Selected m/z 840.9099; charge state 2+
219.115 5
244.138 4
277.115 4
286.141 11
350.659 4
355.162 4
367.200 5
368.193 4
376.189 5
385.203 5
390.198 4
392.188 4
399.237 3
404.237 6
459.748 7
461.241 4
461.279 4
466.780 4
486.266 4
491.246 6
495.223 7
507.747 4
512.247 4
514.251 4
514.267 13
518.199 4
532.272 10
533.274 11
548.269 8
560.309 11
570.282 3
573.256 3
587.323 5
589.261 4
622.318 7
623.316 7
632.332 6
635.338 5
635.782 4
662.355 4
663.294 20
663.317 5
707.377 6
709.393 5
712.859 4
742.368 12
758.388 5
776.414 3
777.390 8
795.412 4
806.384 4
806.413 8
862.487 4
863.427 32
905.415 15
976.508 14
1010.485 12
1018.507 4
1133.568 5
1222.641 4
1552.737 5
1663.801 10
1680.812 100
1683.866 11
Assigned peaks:
* 390.198 = y(3) +ENK
* 491.246 = y(4) +T
* 548.269 = y(5) +G
* 663.294 = y(6) +D
* 905.415 = y(8) +EL
* 1018.507 = y(9) +L
* 712.859 = y(12)^2 +KFM
* 385.203 = b(3) +(fo)-IDK
* 532.272 = b(4) +F
* 663.317 = b(5) +M
* 776.414 = b(6) +L
* 1133.568 = b(9) +ELD
* 367.200 = b(3)-H2O
* 514.267 = b(4)-H2O
* 758.388 = b(6)-H2O
* 1680.812 = parent
* 286.141 = internal LDG
Sequences that fit: {"(fo)-IDKFMLELDGTENK": "80%"}
Neutral mass: 1679.805 Da

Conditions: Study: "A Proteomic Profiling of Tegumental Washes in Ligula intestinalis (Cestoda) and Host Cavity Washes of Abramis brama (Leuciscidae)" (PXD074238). Sample details: extract: PBS wash with protease inhibitors. Protease: trypsin. Instrument of acquisition: timsTOF Pro.